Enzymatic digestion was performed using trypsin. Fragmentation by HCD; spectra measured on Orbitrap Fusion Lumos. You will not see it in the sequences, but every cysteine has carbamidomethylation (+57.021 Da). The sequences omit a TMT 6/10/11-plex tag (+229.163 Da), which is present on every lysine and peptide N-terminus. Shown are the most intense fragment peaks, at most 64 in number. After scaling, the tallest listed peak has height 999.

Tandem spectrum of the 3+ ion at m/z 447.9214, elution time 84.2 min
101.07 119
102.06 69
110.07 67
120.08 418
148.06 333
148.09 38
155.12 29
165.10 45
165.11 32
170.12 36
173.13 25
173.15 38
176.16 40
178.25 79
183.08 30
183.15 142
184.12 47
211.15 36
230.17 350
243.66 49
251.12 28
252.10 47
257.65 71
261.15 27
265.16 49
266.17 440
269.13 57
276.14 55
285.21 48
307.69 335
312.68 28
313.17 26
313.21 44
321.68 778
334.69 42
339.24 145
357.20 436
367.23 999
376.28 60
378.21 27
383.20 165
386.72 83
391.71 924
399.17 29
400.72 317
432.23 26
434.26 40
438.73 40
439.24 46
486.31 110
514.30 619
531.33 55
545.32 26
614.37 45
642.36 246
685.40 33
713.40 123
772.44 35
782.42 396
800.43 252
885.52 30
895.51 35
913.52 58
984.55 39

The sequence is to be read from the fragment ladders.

The precursor sits at m/z 447.9214 with charge 3+, so the neutral mass is 1340.742 Da.

b ladder, read from the N-terminal end, beginning with a proton (1.007):
b1 367.23: +366.22 = H with the terminal +229.16
b2 514.30: +147.07 = F
b3 642.36: +128.06 = Q
b4 713.40: +71.04 = A
b5 800.43: +87.03 = S
b6 913.52: +113.09 = L/I
b7 984.55: +71.03 = A
From the final b ion to the full peptide (MH+, water subtracted): 339.19 = unidentified residues

What the steps support is HFQASLA[gap 339.19]; they leave the rest open. L is written for L/I.

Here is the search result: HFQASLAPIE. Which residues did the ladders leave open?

PIE weighs 339.179, for the gap of 339.19.
Peptide mass: 1340.729 Da (calculated).

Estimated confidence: 99%
Explained peaks:
- 101.07: Imm-Q
- 102.06: Imm-E
- 110.07: Imm-H
- 120.08: Imm-F
- 148.06: y1
- 183.15: internal-PI-CO
- 184.12: b1++
- 211.15: internal-PI
- 230.17: whole tag
- 257.65: b2++
- 261.15: y2
- 276.14: internal-FQ
- 312.68: b3-H2O++
- 313.17: b3-NH3++
- 321.68: b3++
- 339.24: a1
- 357.20: b4++
- 367.23: b1
- 391.71: b5-H2O++
- 400.72: b5++
- 486.31: a2
- 514.30: b2
- 614.37: a3
- 642.36: b3
- 685.40: a4
- 713.40: b4
- 772.44: a5
- 782.42: b5-H2O
- 800.43: b5
- 885.52: a6
- 895.51: b6-H2O
- 913.52: b6
- 984.55: b7